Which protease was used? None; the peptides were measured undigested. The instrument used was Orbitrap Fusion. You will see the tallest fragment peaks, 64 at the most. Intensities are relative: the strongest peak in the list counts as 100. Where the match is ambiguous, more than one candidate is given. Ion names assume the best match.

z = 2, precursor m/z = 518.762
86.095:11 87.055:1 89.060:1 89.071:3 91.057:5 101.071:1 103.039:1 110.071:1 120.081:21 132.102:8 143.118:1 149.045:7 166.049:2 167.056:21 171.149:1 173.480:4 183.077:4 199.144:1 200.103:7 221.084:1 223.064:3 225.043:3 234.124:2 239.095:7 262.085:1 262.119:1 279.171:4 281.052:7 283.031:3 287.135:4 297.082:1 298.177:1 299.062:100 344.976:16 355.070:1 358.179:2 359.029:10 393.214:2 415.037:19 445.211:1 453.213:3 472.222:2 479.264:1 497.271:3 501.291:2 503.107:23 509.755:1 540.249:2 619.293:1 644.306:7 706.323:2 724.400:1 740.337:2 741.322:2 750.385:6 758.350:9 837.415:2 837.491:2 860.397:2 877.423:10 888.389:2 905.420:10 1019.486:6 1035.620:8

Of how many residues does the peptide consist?
The peptide has 9 residues.

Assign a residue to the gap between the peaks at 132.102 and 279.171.
It works out to 147.069, which fits phenylalanine (F) (residue mass 147.068).

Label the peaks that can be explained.
immonium F: 120.08
immonium L/I: 86.10
b8: 905.42
a8: 877.42
b7: 758.35
y1: 132.10
b6: 644.31
b2: 200.10
y6: 750.39
b3: 287.14
y2: 279.17
b2-NH3: 183.08
b5: 497.27
b7-NH3: 741.32
y7: 837.42
y3: 393.21
int. PLM[+15.9949]: 358.18
b8-NH3: 888.39
int. PLM[+15.9949]N: 472.22
y4: 540.25
b7-H2O: 740.34
precursor-H2O++: 509.76
int. SPL: 298.18
immonium N: 87.06
immonium Q: 101.07
b5-H2O: 479.26
int. SPLM[+15.9949]: 445.21
int. PLM[+15.9949]NF: 619.29

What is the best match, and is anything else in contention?
- AQSPLM[+15.9949]NFL	0.99

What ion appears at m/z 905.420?
At m/z 905.420: b8, corresponding to the first 8 residues (AQSPLMNF), charge 1+.

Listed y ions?
y1, y2, y3, y4, y6 and y7.